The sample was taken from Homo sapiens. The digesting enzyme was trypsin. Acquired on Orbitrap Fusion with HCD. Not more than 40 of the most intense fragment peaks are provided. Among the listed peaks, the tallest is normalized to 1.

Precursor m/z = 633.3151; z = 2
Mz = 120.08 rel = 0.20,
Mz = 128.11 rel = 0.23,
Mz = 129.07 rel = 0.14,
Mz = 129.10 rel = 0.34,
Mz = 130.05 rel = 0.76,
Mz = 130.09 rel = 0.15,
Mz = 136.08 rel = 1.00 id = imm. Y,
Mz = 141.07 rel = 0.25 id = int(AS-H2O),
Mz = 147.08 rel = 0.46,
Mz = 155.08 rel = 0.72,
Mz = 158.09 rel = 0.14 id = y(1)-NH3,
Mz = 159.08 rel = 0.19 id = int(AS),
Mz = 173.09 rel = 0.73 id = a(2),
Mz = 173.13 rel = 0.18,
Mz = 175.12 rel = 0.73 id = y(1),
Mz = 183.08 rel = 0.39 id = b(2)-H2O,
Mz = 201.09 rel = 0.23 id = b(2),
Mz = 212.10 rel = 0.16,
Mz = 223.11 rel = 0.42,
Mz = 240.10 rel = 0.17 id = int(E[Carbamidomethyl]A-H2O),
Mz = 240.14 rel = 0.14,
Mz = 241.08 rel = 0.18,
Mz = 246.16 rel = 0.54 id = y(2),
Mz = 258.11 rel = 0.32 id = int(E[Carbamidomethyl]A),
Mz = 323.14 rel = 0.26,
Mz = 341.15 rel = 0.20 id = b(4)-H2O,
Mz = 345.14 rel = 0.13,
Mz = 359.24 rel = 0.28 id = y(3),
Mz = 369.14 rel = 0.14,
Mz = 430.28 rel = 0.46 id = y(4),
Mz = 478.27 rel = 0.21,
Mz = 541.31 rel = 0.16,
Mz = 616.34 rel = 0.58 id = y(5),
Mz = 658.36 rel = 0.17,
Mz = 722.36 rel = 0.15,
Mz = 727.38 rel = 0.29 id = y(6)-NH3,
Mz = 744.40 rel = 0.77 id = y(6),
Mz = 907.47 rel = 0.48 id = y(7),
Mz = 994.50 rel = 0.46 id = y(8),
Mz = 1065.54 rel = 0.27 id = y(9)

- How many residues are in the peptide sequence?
  It contains 11 residues.

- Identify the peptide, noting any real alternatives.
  {"EAASYQE[Carbamidomethyl]ALAR": "fairly high, 90%"}

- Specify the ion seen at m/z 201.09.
  m/z 201.09 is b(2): the first 2 residues (EA), charge 1+.

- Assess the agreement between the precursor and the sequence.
  Since the calculated m/z is 633.3097, the error works out to +8.6 ppm.

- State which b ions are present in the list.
  b2.